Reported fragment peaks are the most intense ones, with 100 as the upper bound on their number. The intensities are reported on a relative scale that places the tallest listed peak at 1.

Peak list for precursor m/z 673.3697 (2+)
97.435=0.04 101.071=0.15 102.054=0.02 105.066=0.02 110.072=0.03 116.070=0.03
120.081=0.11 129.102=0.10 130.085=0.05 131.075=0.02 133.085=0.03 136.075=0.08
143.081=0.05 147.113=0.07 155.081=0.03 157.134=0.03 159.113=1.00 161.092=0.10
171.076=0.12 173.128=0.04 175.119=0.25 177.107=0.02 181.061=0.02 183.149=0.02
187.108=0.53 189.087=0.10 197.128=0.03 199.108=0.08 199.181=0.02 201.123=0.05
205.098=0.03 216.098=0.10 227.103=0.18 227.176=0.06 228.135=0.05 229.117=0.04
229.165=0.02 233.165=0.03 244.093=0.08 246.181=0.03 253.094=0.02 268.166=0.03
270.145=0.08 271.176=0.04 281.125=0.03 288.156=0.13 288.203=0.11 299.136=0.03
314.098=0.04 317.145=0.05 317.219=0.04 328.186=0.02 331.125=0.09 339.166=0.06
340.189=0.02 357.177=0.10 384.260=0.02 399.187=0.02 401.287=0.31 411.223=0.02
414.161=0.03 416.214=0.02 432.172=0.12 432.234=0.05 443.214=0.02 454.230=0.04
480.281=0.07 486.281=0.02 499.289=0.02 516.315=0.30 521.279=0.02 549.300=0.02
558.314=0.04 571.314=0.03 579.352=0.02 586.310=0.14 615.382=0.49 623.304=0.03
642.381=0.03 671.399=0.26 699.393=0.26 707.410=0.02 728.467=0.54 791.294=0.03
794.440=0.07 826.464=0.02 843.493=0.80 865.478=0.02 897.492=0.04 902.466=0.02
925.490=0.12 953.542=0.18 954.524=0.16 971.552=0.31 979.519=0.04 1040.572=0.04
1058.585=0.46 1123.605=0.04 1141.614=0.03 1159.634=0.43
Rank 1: SVTSQDIVDIIR (99%)
Calculated mass: 1344.7249 Da | Explained intensity: 73% | Backbone bonds with an ion: 10 of 11 | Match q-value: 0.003 | Neutral mass: 1344.725 Da | Cleavage: one end was not made by the enzyme | Stretches of unproven order: S1-V2
Fragment matches: 175.119 is y1; 288.203 is y2; 401.287 is y3; 516.315 is y4; 615.382 is y5; 728.467 is y6; 843.493 is y7; 971.552 is y8; 486.281 is y8²⁺; 1058.585 is y9; 1159.634 is y10; 187.108 is b2; 288.156 is b3; 271.176 is y2-NH3; 384.260 is y3-NH3; 499.289 is y4-NH3; 826.464 is y7-NH3; 953.542 is y8-H2O; 954.524 is y8-NH3; 1040.572 is y9-H2O; 521.279 is y9-NH3²⁺; 1141.614 is y10-H2O; 571.314 is y10-H2O²⁺; 270.145 is b3-H2O; 357.177 is b4-H2O; 159.113 is a2; 161.092 is TS-CO internal; 171.076 is TS-H2O internal; 173.128 is VT-CO internal; 189.087 is TS internal; 199.181 is II-CO internal; 201.123 is VT internal; 216.098 is SQ internal; 227.176 is II internal; 229.117 is DI internal; 244.093 is QD internal; 299.136 is TSQ-H2O internal; 317.145 is TSQ internal; 328.186 is DIV internal; 331.125 is SQD internal; 416.214 is VTSQ internal; 432.172 is TSQD internal; 443.214 is DIVD internal; 101.071 is imm. Q

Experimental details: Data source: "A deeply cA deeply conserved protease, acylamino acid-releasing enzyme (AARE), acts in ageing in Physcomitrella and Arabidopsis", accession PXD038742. Sample conditions: organism: Physcomitrella patens. Digestion of the proteins employed trypsin. Measurements were performed with Q Exactive as the instrument.